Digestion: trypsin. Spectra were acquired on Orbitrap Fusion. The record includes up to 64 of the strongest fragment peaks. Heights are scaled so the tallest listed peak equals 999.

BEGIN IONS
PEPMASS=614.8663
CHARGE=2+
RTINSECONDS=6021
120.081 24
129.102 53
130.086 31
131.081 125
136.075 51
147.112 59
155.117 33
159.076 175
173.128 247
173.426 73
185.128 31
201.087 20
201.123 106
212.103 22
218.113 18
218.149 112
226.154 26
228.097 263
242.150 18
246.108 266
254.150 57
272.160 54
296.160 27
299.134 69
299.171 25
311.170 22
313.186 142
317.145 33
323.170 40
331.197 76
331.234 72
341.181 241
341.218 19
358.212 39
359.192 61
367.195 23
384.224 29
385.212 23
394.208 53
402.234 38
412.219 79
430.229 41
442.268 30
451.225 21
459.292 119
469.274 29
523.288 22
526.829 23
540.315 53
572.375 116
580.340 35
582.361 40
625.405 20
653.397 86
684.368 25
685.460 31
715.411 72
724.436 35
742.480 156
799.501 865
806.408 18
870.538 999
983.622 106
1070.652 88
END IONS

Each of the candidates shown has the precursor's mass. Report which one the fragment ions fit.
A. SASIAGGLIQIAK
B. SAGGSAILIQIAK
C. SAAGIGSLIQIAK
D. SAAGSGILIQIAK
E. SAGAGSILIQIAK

(A)
In terms of matched b and y ions, the counts are 15 for A, 8 for B, 8 for C, 8 for D and 8 for E.

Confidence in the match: 99%
Matched peaks:
  129.102 y1-H2O
  130.086 y1-NH3
  131.081 a2
  147.112 y1
  159.076 b2
  185.128 internal IA
  201.123 y2-NH3
  218.113 a3
  218.149 y2
  228.097 b3-H2O
  242.150 internal IQ
  246.108 b3
  254.150 internal ASI-H2O
  272.160 internal ASI
  299.171 internal IAGG
  313.186 internal QIA
  331.197 a4
  331.234 y3
  341.181 b4-H2O
  341.218 internal GGLI
  359.192 b4
  402.234 a5
  412.219 b5-H2O
  430.229 b5
  442.268 y4-NH3
  459.292 y4
  526.829 y11-H2O^2
  572.375 y5
  685.460 y6
  742.480 y7
  799.501 y8
  870.538 y9
  983.622 y10
  1070.652 y11